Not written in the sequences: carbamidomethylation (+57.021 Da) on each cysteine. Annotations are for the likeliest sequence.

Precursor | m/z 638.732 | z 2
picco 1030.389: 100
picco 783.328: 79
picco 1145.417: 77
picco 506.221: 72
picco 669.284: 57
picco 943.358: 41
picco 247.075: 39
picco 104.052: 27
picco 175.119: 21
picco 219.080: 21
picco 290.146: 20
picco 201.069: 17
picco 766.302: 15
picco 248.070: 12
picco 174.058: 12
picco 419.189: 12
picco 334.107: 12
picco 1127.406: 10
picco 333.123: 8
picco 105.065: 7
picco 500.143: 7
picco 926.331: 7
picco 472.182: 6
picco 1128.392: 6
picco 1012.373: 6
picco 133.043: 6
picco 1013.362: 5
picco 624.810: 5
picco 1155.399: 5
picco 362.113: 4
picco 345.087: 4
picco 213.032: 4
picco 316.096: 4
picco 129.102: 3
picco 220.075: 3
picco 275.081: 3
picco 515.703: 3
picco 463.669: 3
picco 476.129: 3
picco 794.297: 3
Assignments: {"175.119": "y1 +R", "290.146": "y2 +D", "419.189": "y3 +E", "506.221": "y4 +S", "669.284": "y5 +Y", "783.328": "y6 +N", "943.358": "y7 +C", "472.182": "y7++", "1030.389": "y8 +S", "515.703": "y8++", "1145.417": "y9 +D", "247.075": "b2 +MD", "334.107": "b3 +S", "766.302": "y6-NH3", "926.331": "y7-NH3", "463.669": "y7-NH3++", "1012.373": "y8-H2O", "1013.362": "y8-NH3", "1127.406": "y9-H2O", "1128.392": "y9-NH3", "316.096": "b3-H2O", "476.129": "b4-H2O", "219.080": "a2", "220.075": "internal SC-CO", "248.070": "internal SC", "275.081": "internal CN", "362.113": "internal SCN", "104.052": "imm M", "133.043": "imm C(cam)"}
Best match: MDSCNYSEDR - 99%
Calculated mass: 1275.4496 Da
Protein match: Elongation factor 1-alpha (TGME49_286420, A0A125YKL3)
Position in protein: 155-164
Precursor neutral mass: 1275.449 Da
Residues whose order the peaks leave open: none

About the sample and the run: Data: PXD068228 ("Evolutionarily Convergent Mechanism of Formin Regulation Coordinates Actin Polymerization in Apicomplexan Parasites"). The sample under study is from Toxoplasma gondii ME49. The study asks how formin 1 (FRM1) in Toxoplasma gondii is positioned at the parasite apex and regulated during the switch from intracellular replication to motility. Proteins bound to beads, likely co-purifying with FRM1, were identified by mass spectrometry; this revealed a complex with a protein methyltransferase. Sample details: strain: ME49; extract: in-gel tryptic digest. Digestion of the proteins employed trypsin. Instrument = Orbitrap Eclipse.